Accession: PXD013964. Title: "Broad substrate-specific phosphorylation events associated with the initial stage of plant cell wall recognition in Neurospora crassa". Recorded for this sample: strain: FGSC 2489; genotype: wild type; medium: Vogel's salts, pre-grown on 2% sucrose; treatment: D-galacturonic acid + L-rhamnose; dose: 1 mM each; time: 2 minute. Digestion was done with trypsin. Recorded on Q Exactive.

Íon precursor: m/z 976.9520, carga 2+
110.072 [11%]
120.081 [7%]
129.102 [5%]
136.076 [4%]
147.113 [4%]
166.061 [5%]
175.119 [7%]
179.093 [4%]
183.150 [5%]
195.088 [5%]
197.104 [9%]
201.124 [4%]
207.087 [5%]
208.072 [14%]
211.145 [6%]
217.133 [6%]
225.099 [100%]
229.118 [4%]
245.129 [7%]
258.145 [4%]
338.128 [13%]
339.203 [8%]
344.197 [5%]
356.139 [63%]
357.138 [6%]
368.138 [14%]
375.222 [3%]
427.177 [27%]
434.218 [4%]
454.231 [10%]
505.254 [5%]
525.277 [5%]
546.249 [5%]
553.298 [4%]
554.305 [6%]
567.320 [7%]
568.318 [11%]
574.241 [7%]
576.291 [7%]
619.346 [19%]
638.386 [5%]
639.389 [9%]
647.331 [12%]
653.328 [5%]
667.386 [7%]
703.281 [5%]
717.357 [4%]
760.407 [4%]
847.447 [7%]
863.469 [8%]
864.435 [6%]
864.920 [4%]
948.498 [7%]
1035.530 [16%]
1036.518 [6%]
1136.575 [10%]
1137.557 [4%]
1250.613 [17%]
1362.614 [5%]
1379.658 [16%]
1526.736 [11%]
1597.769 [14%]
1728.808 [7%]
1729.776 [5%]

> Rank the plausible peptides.
SHMAFENTSTSIAAAQMR
Probability correct: 99%

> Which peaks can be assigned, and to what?
175.119: y1, 434.218: y3, 505.254: y4, 576.291: y5, 647.331: y6, 760.407: y7, 847.447: y8, 948.498: y9, 1035.530: y10, 1136.575: y11, 1250.613: y12, 1379.658: y13, 1526.736: y14, 1597.769: y15, 1728.808: y16, 864.920: y16^2, 225.099: b2, 356.139: b3, 427.177: b4, 574.241: b5, 703.281: b6, 207.087: b2-H2O, 338.128: b3-H2O, 197.104: a2, 546.249: a5, 201.124: int. SI, 110.072: Imm-H, 120.081: Imm-F

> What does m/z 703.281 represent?
m/z 703.281: b6, the first 6 residues (SHMAFE), charge 1+.

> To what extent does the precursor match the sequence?
The calculated m/z comes out at 976.9513, for an error of +0.7 ppm.

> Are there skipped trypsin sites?
Count: 0.

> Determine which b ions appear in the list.
b2, b3, b4, b5 and b6.